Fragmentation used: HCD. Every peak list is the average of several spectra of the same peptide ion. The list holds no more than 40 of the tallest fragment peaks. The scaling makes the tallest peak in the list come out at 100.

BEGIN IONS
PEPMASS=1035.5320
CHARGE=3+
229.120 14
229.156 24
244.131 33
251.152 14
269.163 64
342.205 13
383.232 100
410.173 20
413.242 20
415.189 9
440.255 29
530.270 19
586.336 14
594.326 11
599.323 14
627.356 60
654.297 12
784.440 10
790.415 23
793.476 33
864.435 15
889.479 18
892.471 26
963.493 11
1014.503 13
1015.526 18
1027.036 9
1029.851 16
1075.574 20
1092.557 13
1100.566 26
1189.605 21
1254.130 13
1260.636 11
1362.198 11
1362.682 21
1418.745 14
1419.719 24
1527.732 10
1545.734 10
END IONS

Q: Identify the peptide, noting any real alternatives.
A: LDIAWKGPGHPLYMTGPAVHVYDGFIHL
Assignment confidence: 0.99

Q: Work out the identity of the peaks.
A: 269.163 (y2); 586.336 (y5); 864.435 (y7); 963.493 (y8); 1100.566 (y9); 1015.526 (y18^2); 1189.605 (y22^2); 229.120 (b2); 342.205 (b3); 413.242 (b4); 599.323 (b5); 784.440 (b7); 1075.574 (b10); 790.415 (b14^2); 1362.198 (b25^2); 1418.745 (b26^2); 251.152 (y2-H2O); 1029.851 (parent-NH3^3); 1362.682 (b25^2 13C)